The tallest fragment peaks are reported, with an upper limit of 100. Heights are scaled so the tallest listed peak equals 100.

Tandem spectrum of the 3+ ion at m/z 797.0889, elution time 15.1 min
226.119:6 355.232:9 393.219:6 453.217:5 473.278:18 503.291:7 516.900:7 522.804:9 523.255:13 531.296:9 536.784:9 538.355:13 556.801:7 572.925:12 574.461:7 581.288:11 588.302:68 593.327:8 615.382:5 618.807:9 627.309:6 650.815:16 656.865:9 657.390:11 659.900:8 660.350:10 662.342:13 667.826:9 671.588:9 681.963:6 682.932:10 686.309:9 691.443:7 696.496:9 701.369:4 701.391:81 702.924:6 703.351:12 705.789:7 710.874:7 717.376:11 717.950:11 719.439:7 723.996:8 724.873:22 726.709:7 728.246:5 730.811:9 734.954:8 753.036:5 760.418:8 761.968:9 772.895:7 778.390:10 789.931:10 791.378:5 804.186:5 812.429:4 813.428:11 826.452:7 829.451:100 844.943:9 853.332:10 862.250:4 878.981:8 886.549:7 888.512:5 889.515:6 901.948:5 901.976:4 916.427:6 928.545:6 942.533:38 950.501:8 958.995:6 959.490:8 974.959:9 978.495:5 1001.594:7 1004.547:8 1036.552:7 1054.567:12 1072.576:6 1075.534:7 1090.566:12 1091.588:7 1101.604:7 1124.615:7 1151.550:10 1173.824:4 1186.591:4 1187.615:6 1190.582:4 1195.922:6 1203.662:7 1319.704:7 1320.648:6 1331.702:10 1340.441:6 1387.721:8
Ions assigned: 355.232: IQL internal, 473.278: y4+, 536.784: b10-H2O++, 588.302: y5+, 593.327: b11-H2O++, 615.382: b5+, 701.391: y6+, 778.390: y14-NH3++, 812.429: y7-NH3+, 829.451: y7+, 844.943: b15++, 888.512: b8+, 942.533: y8+, 950.501: b17-NH3++, 958.995: b17++, 959.490: b17++ isotope, 1054.567: y9-NH3+, 1072.576: b19++, 1090.566: b10+, 1186.591: y10+, 1203.662: b11+
Rank 1: KPYILTTADSLDEIQLDVQAR, very high
Formula: C105H173N27O36; Theoretical neutral mass: 2388.2537 Da; Matched intensity: 40%; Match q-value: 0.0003; Measured neutral mass: 2388.245 Da; Order taken from the database: K1-L5, T6-A8, D9-S10, D12-E13, V18-Q19, A20-R21

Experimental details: The proteins were cleaved with trypsin.